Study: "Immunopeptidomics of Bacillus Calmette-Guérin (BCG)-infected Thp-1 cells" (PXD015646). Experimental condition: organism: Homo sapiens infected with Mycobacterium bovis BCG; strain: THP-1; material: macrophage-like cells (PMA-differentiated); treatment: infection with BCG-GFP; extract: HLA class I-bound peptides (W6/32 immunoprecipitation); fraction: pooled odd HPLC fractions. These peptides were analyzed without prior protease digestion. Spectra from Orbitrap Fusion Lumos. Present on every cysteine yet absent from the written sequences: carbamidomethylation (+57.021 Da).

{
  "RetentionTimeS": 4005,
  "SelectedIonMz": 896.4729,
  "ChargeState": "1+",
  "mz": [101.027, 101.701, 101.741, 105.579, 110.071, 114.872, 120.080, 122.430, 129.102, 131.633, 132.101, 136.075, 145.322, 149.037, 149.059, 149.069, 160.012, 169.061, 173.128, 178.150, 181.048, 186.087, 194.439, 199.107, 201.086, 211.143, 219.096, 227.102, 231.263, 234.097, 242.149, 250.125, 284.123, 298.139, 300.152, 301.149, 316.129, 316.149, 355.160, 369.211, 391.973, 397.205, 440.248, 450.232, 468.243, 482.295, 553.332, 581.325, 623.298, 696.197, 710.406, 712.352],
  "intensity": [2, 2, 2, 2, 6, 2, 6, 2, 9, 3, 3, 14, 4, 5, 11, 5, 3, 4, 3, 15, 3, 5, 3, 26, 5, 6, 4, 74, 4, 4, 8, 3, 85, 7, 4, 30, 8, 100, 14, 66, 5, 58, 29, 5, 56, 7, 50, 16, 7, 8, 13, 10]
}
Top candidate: EPGAILPAE
Confidence in the match: favoured
Other contenders: PEGAILPAE, outside chance
These differ by one swap of neighbours.
Precursor neutral mass: 895.466 Da
Ion assignments under the best match:
| m/z | ion |
|---|---|
| 316.149 | y3+ |
| 284.123 | b3+ |
| 227.102 | b2+ |
| 468.243 | b5+ |
| 553.332 | a6+ |
| 440.248 | a5+ |
| 199.107 | a2+ |
| 581.325 | b6+ |
| 355.160 | b4+ |
| 242.149 | internal GAI |
| 298.139 | y3-H2O+ |
| 211.143 | internal LP |
| 201.086 | y2-H2O+ |
| 450.232 | b5-H2O+ |
| 219.096 | y2+ |